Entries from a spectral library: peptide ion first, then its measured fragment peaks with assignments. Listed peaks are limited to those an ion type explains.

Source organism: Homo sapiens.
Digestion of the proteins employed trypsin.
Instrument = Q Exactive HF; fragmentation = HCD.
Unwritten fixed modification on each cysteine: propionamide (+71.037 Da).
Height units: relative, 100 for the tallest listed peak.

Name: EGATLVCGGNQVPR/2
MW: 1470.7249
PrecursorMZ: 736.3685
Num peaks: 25
102.0541 4 a1
112.0864 4 imm R-NH3
129.0658 4 int. GA
169.1324 3 int. VP-CO
175.1186 12 y1
187.0705 5 b2
187.1441 4 int. TL-CO
197.1275 11 int. VP
215.1384 12 int. TL
230.1120 3 a3
240.0968 5 b3-H2O
272.1696 33 y2
325.1844 3 int. QVP
341.1449 19 b4-H2O
343.1967 3 int. GATL
359.1525 11 b4
454.2256 16 b5-H2O
553.2940 11 b6-H2O
670.3620 6 y6
727.3856 38 y7
884.4136 4 y8-NH3
901.4265 100 y8
1000.4934 50 y9
1113.5651 17 y10
1214.6145 4 y11
Estimated probability: 0.99

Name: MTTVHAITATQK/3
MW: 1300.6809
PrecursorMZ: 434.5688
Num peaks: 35
101.0711 13 imm Q
104.0530 100 imm M
110.0714 45 imm H
129.1022 42 y1-H2O
130.0861 21 y1-NH3
145.0970 7 int. TA-CO
147.1126 26 y1
173.0917 5 int. TA
185.0922 8 int. TT-H2O
203.1021 7 int. TT
205.1001 19 a2
209.1037 11 int. HA
230.1137 4 int. TQ
233.0948 7 b2
237.1340 7 int. VH
257.1603 7 y2-H2O
258.1437 14 y2-NH3
275.1714 8 y2
308.1715 5 int. VHA
338.1817 12 int. TVH
376.2186 9 y3
409.2179 7 int. TVHA
426.2380 8 y8-H2O 2+
439.2295 7 int. TTVH
447.2536 6 y4
484.7827 7 y9 2+
485.2821 7 y9 2+ iso1
535.3075 9 y10 2+
548.3018 21 y5
576.8174 4 y11-H2O 2+
577.3160 6 y11-NH3 2+
585.8259 22 y11 2+
661.3854 21 y6
732.4231 27 y7
869.4824 16 y8
Estimated probability: 0.99